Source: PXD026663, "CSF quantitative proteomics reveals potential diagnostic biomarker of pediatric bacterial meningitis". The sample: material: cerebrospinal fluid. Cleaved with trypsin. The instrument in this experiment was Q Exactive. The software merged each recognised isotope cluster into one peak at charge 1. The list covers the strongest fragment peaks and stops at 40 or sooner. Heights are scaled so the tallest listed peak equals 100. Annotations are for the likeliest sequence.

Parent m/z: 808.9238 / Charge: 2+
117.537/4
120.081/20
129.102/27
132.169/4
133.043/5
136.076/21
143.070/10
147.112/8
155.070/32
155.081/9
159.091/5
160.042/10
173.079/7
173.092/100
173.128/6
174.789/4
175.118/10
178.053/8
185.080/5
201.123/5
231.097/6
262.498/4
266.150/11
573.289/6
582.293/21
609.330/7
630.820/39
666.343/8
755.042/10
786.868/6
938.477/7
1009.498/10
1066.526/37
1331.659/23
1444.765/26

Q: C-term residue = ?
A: Residue: glycine (G).

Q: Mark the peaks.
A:
y2 +PG	173.092
y14(2+)	573.289
b2 +SL	201.123
b6	609.330
b11	938.477
b12 +A	1009.498
b13 +G	1066.526
b14(2+) +P	582.293
b15(2+) +P	630.820
b16 +A	1331.659
b16(2+)	666.343
b17 +L	1444.765
y2-18	155.081
a2	173.128
int(PPA)	266.150

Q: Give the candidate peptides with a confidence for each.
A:
* SLSALHGAGGSAGPPALPG (prob. 99%)

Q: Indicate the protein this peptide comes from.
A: Neuronal pentraxin receptor (NPTXR, O95502), residues 58 to 76.